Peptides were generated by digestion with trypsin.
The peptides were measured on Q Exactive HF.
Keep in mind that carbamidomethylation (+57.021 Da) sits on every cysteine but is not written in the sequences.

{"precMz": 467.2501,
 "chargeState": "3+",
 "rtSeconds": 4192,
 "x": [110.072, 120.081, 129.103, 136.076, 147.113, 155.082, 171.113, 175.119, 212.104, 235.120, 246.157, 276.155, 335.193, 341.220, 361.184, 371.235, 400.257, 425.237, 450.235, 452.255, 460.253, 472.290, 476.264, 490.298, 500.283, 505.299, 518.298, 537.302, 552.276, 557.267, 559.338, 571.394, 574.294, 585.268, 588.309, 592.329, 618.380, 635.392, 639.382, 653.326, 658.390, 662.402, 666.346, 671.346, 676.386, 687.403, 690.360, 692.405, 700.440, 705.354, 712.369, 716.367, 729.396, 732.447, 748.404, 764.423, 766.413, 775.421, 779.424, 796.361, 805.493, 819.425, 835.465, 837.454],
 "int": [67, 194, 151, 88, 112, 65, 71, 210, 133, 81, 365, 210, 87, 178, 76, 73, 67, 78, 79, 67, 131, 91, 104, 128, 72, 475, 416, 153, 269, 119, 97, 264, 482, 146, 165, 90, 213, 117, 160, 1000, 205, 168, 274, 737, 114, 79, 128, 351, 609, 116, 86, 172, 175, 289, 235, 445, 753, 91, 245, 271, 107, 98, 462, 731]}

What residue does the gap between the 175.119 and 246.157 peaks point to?
The spacing of 71.038 matches alanine (A), whose residue mass is 71.037.

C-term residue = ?
Arginine, R.

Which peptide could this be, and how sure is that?
KIEFPNPNVDAR - 0.99

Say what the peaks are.
120.08: imm. F, 175.12: y1, 246.16: y2, 361.18: y3, 460.25: y4, 500.28: b4-H2O, 518.30: b4, 557.27: y5-NH3, 574.29: y5, 671.35: y6, 712.37: b6-NH3, 729.40: b6

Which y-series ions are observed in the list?
y1, y2, y3, y4, y5 and y6.

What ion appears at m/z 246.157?
The m/z 246.157 peak is y2, meaning the last 2 residues (AR), charge 1+.

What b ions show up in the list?
b4 and b6.